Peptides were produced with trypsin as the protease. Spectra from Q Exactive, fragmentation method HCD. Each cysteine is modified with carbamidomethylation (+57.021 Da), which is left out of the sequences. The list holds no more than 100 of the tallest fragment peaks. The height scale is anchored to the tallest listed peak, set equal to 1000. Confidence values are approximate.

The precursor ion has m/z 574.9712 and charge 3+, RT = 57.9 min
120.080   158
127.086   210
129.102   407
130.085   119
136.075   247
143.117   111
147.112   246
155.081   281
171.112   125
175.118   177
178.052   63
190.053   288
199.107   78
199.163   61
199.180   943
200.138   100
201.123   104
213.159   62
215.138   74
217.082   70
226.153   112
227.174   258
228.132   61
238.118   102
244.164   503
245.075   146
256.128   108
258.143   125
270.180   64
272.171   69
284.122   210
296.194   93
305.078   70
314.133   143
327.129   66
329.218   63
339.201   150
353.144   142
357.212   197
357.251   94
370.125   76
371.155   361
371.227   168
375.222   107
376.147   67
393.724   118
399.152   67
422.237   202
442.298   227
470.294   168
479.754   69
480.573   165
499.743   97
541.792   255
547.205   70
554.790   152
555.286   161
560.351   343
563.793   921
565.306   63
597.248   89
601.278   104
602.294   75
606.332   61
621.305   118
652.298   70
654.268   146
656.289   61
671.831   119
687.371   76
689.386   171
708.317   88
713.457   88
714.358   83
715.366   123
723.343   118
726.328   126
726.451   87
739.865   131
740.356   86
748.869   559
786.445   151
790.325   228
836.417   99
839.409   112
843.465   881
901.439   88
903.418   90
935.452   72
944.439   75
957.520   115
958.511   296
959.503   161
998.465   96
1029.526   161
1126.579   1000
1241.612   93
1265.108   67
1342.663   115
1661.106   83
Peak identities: 147.112: y_1 +K, 560.351: y_5, 689.386: y_6 +E, 786.445: y_7 +P, 393.724: y_7++, 843.465: y_8 +G, 422.237: y_8++, 479.754: y_9++ +D, 1029.526: y_10 +A, 1126.579: y_11 +P, 563.793: y_11++, 1241.612: y_12 +D, 621.305: y_12++, 1342.663: y_13 +T, 671.831: y_13++, 480.573: y_14+++ +P, 748.869: y_15++ +G, 227.174: b_2 +LL, 129.102: y_1-H2O, 130.085: y_1-NH3, 200.138: y_3-NH3++, 554.790: y_11-H2O++, 555.286: y_11-NH3++, 739.865: y_15-H2O++, 740.356: y_15-NH3++, 199.180: a_2, 127.086: int GP-CO, 143.117: int LG-CO, 155.081: int GP, 171.112: int LG, 199.107: int PT, 201.123: int SI, 217.082: int TD, 238.118: int GPT-H2O, 256.128: int GPT, 258.143: int GSI, 284.122: int DPA, 314.133: int PTD, 371.155: int GPTD, 399.152: int DPAD, 597.248: int PTDPAD
Proposed sequence: LLGPTDPADGPEGSIRK
Chance of being right: 99%
Modified residues: none
Chemical formula: C74H123N21O26
Precursor mass error: -1.8 ppm
Intensity explained: 58%
Cleavages seen: 12 of 16
Order not shown by the fragments: G13-R16